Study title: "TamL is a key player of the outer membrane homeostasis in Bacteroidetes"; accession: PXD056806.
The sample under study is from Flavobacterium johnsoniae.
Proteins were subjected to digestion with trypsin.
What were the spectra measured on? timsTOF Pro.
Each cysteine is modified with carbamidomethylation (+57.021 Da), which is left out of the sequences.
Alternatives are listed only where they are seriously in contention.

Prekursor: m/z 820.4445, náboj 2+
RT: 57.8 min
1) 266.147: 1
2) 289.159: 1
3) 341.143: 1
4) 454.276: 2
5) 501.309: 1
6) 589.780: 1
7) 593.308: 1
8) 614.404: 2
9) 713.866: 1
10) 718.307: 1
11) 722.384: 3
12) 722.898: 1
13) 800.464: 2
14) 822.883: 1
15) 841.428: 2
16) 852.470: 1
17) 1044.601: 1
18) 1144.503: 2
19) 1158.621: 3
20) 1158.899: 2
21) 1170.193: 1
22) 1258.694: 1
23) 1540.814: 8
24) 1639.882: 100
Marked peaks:
289.16 y2
501.31 y4
614.40 y5
713.87 y12-NH3^2
722.38 y12^2
800.46 y7
1158.62 y10
1540.81 y13
1639.88 parent
Rank 1: VPWVDDKGEIIVNR
Match confidence: very strong
Close rivals: none
Molecular formula: C74H118N20O22 | Calculated monoisotopic mass: 1638.8730 Da | Neutral mass: 1638.874 Da | Order taken from the database: W3-V4, D5-K7, G8-E9, I11-V12, N13-R14